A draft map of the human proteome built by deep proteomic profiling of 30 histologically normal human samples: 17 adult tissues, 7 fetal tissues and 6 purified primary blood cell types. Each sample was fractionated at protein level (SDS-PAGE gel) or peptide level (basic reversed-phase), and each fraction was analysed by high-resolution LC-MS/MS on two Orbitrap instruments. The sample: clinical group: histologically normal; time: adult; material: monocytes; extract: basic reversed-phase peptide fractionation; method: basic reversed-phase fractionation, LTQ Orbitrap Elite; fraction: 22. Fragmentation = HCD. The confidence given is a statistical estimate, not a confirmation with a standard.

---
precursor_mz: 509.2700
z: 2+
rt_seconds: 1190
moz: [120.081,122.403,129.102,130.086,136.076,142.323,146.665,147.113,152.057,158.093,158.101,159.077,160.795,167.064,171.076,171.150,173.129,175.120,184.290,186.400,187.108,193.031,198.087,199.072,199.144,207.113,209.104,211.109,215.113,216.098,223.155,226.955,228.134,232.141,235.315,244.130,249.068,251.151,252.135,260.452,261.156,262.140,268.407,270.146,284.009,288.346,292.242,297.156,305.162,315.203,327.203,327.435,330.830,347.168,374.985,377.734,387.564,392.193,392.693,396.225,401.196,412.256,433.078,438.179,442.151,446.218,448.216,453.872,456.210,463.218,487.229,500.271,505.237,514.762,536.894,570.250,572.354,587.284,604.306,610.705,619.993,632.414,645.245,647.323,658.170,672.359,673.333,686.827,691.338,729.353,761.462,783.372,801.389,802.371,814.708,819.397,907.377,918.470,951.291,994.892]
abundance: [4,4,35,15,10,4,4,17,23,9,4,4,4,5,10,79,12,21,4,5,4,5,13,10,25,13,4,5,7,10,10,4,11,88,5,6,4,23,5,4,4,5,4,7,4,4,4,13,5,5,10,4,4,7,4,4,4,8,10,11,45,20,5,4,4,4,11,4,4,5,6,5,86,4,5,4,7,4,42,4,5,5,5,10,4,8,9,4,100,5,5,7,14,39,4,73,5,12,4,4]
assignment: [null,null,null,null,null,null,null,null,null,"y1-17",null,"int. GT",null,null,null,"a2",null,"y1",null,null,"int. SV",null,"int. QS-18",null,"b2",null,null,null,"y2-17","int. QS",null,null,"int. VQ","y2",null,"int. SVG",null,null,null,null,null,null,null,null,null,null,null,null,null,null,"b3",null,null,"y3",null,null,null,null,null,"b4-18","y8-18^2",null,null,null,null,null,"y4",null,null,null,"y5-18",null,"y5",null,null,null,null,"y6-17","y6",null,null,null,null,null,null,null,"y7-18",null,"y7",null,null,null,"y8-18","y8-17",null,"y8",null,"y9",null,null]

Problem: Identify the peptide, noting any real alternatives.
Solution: VVQSVGTDGR - 99%

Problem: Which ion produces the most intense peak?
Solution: The peak at m/z 691.338 comes from y7, that is, the last 7 residues (SVGTDGR), charge 1+.

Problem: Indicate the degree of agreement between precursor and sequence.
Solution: Computed m/z 509.2698, giving +0.4 ppm error.